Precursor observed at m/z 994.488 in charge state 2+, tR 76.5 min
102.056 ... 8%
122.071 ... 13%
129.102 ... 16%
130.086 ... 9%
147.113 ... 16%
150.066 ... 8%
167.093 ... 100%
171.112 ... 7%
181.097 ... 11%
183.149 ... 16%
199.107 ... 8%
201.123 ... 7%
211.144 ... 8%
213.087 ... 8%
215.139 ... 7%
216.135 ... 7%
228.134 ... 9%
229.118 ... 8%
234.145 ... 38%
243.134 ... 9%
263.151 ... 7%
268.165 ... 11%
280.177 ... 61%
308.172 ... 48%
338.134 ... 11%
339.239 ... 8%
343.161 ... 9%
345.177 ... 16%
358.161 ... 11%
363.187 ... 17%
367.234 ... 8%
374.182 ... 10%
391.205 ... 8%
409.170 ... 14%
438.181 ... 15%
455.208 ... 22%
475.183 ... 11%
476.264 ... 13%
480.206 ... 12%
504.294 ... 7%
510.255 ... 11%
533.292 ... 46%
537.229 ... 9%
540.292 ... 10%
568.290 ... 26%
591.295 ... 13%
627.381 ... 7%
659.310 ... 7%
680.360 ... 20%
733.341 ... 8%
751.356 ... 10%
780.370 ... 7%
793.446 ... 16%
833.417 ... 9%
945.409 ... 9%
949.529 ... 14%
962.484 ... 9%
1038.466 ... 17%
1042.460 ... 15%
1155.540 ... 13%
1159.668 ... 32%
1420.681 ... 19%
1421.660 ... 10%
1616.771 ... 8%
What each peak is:
102.06,immonium E
129.10,y1-H2O+
130.09,y1-NH3+
147.11,y1+
167.09,a1+
183.15,int(LP-CO)
201.12,int(DL-CO)
211.14,int(LP)
213.09,int(PD)
215.14,int(LE-CO)
216.14,y2-H2O+
229.12,int(DL)
234.15,y2+
243.13,int(LE)
280.18,a2+
308.17,b2+
345.18,y3-H2O+
358.16,int(LED)
363.19,y3+
391.21,b3-CH4SO+
455.21,b3+
475.18,int(PDFD)
476.26,y4+
504.29,b4-CH4SO+
540.29,a4+
568.29,b4+
591.30,y5+
780.37,b6+
833.42,y7+
962.48,precursor-CH4SO++
1042.46,b8+
1155.54,b9+
1420.68,y12+
Leading candidate: H(+57.02)LM(+15.99)LPDFDLLEDIESK (confidence 0.60) or (+57.02)-HLM(+15.99)LPDFDLLEDIESK (confidence 0.10)

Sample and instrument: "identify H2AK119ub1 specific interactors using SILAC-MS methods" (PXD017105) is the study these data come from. The sample under study is from Homo sapiens. Sample details: strain: HEK293T; material: nuclear extract pull-down; extract: mononucleosome pull-down, in-gel digest; bait: H2AK119ub1 mononucleosome and unmodified H2A mononucleosome mixed. The protease here was trypsin. How were the spectra acquired? On Q Exactive, using HCD.